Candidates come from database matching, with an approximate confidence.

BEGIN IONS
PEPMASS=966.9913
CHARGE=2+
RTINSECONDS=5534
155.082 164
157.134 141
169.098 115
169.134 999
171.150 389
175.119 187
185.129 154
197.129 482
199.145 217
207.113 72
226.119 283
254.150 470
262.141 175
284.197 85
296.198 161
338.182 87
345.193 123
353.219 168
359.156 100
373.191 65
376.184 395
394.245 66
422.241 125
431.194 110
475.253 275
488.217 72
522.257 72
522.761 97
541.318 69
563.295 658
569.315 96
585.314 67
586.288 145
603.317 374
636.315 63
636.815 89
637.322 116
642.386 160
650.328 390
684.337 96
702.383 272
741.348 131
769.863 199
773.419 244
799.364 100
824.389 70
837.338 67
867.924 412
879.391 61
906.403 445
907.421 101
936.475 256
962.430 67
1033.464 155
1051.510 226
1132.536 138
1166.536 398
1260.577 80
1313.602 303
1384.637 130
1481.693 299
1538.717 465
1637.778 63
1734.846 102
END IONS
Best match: VVPVGPAFDDYAVQVNDK (near certain)
PTMs: none
Chemical formula: C88H133N21O28
Theoretical neutral mass: 1931.9629 Da
Explained intensity: 67%
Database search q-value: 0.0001
Precursor neutral mass: 1931.968 Da
Order not shown by the fragments: D17-K18
Identified fragments: y2 262.141, y3 376.184, y4 475.253, y5 603.317, y6 702.383, y7 773.419, y8 936.475, y9 1051.510, y10 1166.536, y11 1313.602, y12 1384.637, y13 1481.693, y13^2+ 741.348, y14 1538.717, y14^2+ 769.863, y15 1637.778, y16 1734.846, y16^2+ 867.924, b2 199.145, b3 296.198, y3-NH3 359.156, y5-NH3 586.288, a2 171.150, int. GP 155.082, int. PA 169.098, int. VP-CO 169.134, int. VP 197.129, int. GPA 226.119, int. PVG 254.150, int. VPVG 353.219, int. GPAF 373.191, int. PVGPA 422.241, int. PAFD 431.194

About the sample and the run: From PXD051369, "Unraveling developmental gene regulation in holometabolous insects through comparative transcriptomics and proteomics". Species of origin: Bombyx mori. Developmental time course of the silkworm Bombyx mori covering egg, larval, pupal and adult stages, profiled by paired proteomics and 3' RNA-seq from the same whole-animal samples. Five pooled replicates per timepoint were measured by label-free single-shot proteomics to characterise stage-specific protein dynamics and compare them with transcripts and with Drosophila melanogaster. Experimental condition: material: whole animal; time: egg, freshly laid (white); stage: egg. Peptides were produced with trypsin as the protease. How were the spectra acquired? On Orbitrap Exploris 480, using HCD.